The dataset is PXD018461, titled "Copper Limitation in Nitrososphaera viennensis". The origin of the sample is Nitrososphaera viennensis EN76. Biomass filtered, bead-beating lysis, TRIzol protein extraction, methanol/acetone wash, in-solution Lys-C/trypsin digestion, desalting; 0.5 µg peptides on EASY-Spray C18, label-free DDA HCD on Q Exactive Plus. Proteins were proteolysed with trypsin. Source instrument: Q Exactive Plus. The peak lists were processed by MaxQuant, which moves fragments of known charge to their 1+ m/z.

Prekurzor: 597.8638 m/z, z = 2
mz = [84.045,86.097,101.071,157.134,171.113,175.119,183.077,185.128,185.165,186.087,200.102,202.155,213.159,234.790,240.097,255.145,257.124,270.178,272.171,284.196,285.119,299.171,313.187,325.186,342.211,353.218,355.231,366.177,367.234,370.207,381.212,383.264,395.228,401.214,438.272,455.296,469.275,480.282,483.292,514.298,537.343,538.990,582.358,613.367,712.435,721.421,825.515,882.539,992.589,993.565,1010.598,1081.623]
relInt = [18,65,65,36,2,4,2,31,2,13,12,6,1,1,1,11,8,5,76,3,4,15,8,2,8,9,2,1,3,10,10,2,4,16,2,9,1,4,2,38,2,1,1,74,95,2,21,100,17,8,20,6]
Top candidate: LAQGLVVLEPR - very strong
Modified residues: none
Monoisotopic mass: 1193.7132 Da
Precursor error: -0.1 ppm
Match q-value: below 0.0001
Source protein: ATP phosphoribosyltransferase (hisG, A0A060HMB2)
Taxon: Nitrososphaera viennensis
Precursor neutral mass: 1193.713 Da
Residues the ladder does not order: L1-A2
What each peak is: Imm-E-H2O (84.045), Imm-L/I (86.097), Imm-Q (101.071), a2 (157.134), int(GL) (171.113), y1 (175.119), b2 (185.128), int(LV-CO) (185.165), int(QG) (186.087), int(AQ) (200.102), int(LV) (213.159), y2-NH3 (255.145), int(AQG) (257.124), int(GLV) (270.178), y2 (272.171), int(QGL) (299.171), b3 (313.187), a4 (342.211), b4 (370.207), y3 (401.214), a5 (455.296), b5 (483.292), y4 (514.298), b6 (582.358), y5 (613.367), y6 (712.435), y7 (825.515), y8 (882.539), y9-H2O (992.589), y9-NH3 (993.565), y9 (1010.598)